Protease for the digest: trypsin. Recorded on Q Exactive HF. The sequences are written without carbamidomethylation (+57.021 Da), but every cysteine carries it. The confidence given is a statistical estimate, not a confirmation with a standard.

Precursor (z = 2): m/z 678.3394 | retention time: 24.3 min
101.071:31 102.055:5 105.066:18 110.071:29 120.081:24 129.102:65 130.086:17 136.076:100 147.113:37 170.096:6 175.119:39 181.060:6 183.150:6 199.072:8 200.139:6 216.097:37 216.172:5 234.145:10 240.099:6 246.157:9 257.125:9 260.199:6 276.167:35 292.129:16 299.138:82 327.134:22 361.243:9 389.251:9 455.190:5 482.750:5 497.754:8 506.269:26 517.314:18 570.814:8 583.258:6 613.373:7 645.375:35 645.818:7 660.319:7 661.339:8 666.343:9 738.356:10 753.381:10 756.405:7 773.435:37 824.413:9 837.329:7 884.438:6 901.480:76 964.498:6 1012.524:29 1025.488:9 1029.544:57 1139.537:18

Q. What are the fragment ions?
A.
175.12 → y1
276.17 → y2
389.25 → y3
517.31 → y4
645.38 → y5
773.44 → y6
901.48 → y7
1029.54 → y8
327.13 → b2
455.19 → b3
583.26 → b4
756.41 → y6-NH3
1012.52 → y8-NH3
506.27 → y8-H2O^2
299.14 → a2
257.13 → internal QQ
292.13 → internal YQ
101.07 → immonium Q
136.08 → immonium Y

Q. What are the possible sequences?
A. YYQQQQQLTR
ID confidence: 0.99
Probably mixed in: SQNSNASFGEVSK, 2+, precursor 677.82. Ions: y1 147.11, b2 216.10, y2 234.15, y6 666.34, y7 753.38, y8 824.41, y10 1025.49, y11 1139.54